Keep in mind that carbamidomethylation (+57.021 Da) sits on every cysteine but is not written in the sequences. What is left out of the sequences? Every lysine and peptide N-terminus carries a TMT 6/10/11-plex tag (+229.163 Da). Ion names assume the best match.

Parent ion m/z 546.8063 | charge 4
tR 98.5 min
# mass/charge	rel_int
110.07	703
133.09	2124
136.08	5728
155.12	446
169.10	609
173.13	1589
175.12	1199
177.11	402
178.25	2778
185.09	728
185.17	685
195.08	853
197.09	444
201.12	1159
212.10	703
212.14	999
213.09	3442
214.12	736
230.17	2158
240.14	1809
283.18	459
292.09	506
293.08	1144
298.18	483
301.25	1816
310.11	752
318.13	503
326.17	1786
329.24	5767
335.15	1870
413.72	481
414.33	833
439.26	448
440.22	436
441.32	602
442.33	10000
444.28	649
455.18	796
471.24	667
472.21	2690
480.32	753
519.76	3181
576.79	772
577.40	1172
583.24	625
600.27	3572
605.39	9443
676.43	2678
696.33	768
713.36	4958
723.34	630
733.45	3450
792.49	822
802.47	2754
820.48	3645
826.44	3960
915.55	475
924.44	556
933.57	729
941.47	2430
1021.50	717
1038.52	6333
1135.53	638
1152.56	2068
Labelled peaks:
175.12,y1
335.15,y2
472.21,y3
600.27,y4
713.36,y5
826.44,y6
413.72,y6²⁺
941.47,y7
471.24,y7²⁺
1038.52,y8
519.76,y8²⁺
1152.56,y9
576.79,y9²⁺
329.24,b1
442.33,b2
605.39,b3
676.43,b4
733.45,b5
820.48,b6
933.57,b7
318.13,y2-NH3
455.18,y3-NH3
583.24,y4-NH3
696.33,y5-NH3
924.44,y7-NH3
1021.50,y8-NH3
1135.53,y9-NH3
802.47,b6-H2O
915.55,b7-H2O
301.25,a1
414.33,a2
577.40,a3
792.49,a6
173.13,internal-SL-CO
185.09,internal-PD-CO
201.12,internal-SL
212.10,internal-NP
213.09,internal-PD
214.12,internal-VN
326.17,internal-PDI
439.26,internal-PDIL
440.22,internal-NPDI
110.07,Imm-H
136.08,Imm-Y
230.17,cleaved tag
Ranked matches: {"VIYAGSLVNPDILQHCR": "near certain"}
PTMs: only the fixed ones | Explained intensity: 86% | Bonds covered: 16 of 16 | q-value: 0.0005 | Protein: Precorrin-4 C11-methyltransferase (Dhaf_1298, B8G236) | Organism: Desulfitobacterium hafniense | Precursor neutral mass: 2183.196 Da | Stretches of unproven order: none

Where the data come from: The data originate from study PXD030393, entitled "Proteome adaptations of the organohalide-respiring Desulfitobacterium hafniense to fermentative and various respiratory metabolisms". In terms of species, the sample is from Desulfitobacterium hafniense DCB-2. Recorded for this sample: strain: DCB-2; material: cells; extract: OFF-Gel peptide fraction; fraction: 09. Proteolytic enzyme: trypsin. MS2 spectra: HCD, acquired on Orbitrap Fusion Lumos.